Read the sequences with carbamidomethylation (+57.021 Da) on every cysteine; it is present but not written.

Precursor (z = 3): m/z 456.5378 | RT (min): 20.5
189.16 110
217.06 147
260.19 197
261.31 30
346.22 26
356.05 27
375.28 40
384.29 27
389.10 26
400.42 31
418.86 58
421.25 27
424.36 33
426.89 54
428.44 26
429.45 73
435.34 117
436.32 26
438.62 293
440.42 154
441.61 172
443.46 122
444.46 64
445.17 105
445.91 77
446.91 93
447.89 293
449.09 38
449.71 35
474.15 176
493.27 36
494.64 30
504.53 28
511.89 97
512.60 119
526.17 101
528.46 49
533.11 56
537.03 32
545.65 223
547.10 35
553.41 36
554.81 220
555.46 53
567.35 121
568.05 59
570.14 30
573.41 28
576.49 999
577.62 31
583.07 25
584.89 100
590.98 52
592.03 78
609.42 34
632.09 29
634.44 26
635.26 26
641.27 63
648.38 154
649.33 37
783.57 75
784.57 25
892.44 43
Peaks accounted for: 189.16: a2+, 217.06: b2+, 260.19: y2+, 346.22: b3+, 375.28: y3+, 445.17: y8-H2O++, 511.89: y9++, 545.65: b10-H2O++, 554.81: b10++, 567.35: y10-H2O++, 576.49: y10++, 648.38: y6+, 649.33: y6+ isotope
What it could be:
1. SEEDMKGSEDLK (confidence 99%)
Molecular formula: C54H90N14O25S
Precursor error: -0.5 ppm
From protein: Myoglobin (Mb, P04247)
Position in protein: 52-63
Protein's organism: Mus musculus

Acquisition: In terms of species, the sample is from Mus musculus. The digestion used trypsin. Fragment spectra were generated by CID and measured on LTQ Orbitrap Elite. Fragments were measured at unit resolution, so match them within 0.5 m/z.